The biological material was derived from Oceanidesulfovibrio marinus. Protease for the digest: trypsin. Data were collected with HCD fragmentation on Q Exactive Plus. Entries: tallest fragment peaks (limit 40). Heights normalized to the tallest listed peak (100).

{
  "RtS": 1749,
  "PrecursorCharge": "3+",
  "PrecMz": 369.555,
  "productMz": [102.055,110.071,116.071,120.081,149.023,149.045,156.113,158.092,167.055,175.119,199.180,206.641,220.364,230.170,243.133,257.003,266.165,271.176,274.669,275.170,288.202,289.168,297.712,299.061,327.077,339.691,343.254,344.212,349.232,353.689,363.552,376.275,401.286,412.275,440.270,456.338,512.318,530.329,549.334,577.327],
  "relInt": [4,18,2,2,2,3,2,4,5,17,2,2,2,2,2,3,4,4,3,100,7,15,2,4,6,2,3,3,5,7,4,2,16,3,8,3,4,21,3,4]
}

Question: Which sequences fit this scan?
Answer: {"(+229.16)-ELSM(+15.99)LLR": "fairly high"}

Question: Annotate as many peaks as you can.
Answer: 102.055: imm E; 158.092: y1-17; 175.119: y1; 230.170: cleaved tag; 271.176: y2-17; 274.669: y4^2; 288.202: y2; 363.552: precursor-18^3; 401.286: y3

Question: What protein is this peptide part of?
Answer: Efflux RND transporter periplasmic adaptor subunit (DQK91_16955, A0A6P1ZDY5), residues 543 to 549; number of other genes with the same peptide: 1.

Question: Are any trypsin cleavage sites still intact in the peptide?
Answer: None.

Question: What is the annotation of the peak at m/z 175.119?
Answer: m/z 175.119 represents y1, namely the last residue (R), charge 1+.

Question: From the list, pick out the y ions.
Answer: y1, y2, y3 and y4.